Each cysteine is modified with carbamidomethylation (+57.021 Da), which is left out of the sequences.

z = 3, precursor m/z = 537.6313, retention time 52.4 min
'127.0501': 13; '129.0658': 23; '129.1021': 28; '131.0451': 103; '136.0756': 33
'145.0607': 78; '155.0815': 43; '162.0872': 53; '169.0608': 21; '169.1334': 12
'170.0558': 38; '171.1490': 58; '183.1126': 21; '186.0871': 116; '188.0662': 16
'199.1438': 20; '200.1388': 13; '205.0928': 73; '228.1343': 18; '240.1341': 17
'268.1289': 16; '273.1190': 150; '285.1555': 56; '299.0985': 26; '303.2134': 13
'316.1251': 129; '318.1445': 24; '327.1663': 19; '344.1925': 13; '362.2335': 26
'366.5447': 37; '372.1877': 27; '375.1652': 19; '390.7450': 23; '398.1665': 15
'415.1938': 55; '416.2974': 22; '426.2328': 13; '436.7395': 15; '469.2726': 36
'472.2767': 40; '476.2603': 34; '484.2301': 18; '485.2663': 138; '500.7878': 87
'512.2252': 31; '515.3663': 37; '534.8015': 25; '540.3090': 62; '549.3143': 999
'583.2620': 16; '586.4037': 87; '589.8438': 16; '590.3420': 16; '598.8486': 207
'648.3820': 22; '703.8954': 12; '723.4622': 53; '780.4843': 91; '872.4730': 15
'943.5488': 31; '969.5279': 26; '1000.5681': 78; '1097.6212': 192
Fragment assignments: 549.3143 y10++, 598.8486 y11++, 1097.6212 y10, 316.1251 b3, 186.0871 GQ internal, 131.0451 b1, 780.4843 y7, 586.4037 y5, 500.7878 y9++, 1000.5681 y9, 171.1490 VV-CO internal, 285.1555 GQV internal, 415.1938 b4, 723.4622 y6, 155.0815 PG internal, 472.2767 y8++, 170.0558 b2-H2O, 515.3663 y4, 136.0756 immonium Y, 512.2252 PGYGH internal, 943.5488 y8, 129.1021 y1-H2O, 362.2335 y6++, 299.0985 b3-NH3, 318.1445 PGY internal, 390.7450 y7++, 648.3820 y12++, 416.2974 y3, 199.1438 VV internal, 375.1652 PGYG internal, 228.1343 QV internal, 583.2620 PGYGHA internal, 188.0662 b2, 398.1665 b4-NH3, 200.1388 y3-NH3++, 303.2134 y2, 703.8954 y13-NH3++
Shortlist:
* [Carbamyl]-SGQVVPGYGHAVLRK | 0.85
PTMs: carbamylation on the N-terminus | Monoisotopic mass: 1609.8689 Da | Matched intensity: 74% | Source protein: Citrate synthase (LOC113496076, A0A7E5VS57) | Residues: 340-354 | Protein's organism: Trichoplusia ni | Observed mass: 1609.872 Da | Stretches of unproven order: R14-K15

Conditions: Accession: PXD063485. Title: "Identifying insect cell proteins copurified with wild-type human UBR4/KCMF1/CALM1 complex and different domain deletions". Sample species: Trichoplusia ni. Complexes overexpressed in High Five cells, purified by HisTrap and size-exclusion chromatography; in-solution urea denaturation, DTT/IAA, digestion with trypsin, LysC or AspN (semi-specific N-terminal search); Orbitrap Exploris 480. Experimental condition: strain: High Five cells; material: purified recombinant human UBR4/KCMF1/CALM1 complex with copurified insect proteins; extract: HisTrap affinity and size-exclusion purification. Digestion: trypsin. Fragmentation: HCD; instrument: Orbitrap Exploris 480.